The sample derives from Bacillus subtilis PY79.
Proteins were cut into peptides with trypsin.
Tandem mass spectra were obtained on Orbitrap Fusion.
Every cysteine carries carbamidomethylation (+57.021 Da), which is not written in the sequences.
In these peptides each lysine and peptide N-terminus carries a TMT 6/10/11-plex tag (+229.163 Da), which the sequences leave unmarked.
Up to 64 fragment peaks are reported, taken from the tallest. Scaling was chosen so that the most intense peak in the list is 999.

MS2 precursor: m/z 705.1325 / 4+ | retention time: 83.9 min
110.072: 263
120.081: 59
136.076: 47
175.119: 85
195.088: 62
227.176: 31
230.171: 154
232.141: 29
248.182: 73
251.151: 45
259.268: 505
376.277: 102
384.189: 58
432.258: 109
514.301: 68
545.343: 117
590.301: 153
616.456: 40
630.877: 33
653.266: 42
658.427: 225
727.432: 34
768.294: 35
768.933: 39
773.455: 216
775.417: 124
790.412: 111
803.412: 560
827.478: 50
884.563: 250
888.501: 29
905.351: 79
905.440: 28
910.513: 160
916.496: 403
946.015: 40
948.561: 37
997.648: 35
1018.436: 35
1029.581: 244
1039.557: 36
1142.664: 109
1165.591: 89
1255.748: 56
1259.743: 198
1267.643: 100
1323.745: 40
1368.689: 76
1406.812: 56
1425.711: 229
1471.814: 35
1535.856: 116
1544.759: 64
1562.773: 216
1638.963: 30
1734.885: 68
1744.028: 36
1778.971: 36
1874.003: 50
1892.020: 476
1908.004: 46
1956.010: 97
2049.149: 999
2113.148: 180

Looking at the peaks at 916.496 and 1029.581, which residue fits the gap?
That is a gap of 113.085, so it matches leucine or isoleucine (L/I) (residue mass 113.084).

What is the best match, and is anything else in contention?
{"GTSDNVLLLLHGTGGNEHDLLSLGR": "99%"}

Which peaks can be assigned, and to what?
ion	m/z
y(1)	175.119
y(2)	232.141
y(4)	432.258
y(5)	545.343
y(6)	658.427
y(7)	773.455
y(8)	910.513
y(9)	1039.557
y(12)	1267.643
y(13)	1368.689
y(14)	1425.711
y(15)	1562.773
b(4)	590.301
b(6)	803.412
b(7)	916.496
b(8)	1029.581
b(9)	1142.664
b(10)	1255.748
b(16)	1778.971
b(17)	1908.004
y(15)-H2O	1544.759
a(6)	775.417
a(7)	888.501
internal-HG	195.088
internal-LL	227.176
internal-LH	251.151
H immonium	110.072
whole tag	230.171
Probable co-eluting peptide: M[Oxidation]KVDLFDFELPER/3 at m/z 705.05, with y(4) 514.301, y(6) 790.412, y(7) 905.440, b(4) 948.561, y(9) 1165.591, b(7) 1323.745